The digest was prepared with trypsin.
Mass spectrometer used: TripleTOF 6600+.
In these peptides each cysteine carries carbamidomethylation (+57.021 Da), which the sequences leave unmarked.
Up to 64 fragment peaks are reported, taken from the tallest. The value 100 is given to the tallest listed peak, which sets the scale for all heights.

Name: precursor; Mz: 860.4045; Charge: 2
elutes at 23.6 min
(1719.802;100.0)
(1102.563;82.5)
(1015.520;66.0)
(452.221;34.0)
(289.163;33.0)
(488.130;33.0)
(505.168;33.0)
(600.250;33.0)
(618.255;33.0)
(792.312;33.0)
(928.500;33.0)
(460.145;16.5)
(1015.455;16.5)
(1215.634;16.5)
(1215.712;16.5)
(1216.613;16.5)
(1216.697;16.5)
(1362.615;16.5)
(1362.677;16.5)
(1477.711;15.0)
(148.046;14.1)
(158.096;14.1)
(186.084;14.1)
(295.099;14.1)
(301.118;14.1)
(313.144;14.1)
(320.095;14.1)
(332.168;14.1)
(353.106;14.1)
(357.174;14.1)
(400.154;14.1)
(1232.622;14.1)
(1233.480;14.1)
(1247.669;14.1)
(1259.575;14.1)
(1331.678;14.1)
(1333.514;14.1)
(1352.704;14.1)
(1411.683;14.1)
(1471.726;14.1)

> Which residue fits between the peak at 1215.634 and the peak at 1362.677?
Delta = 147.043; match: methionine (M) with oxidation (residue mass 147.035).

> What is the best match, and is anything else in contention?
NAGDM(+15.99)ISSYSILYNR
P(correct): 0.99
Other contenders: n/a

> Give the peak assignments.
1719.802 is prec; 1102.563 is y9; 1015.520 is y8; 452.221 is y3; 289.163 is y2; 505.168 is b5; 600.250 is b6-H2O; 618.255 is b6; 792.312 is b8; 928.500 is y7; 1215.634 is y10; 1362.677 is y11; 1477.711 is y12; 186.084 is b2

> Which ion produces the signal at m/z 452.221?
The identity of the m/z 452.221 peak is y3: the last 3 residues (YNR), charge 1+.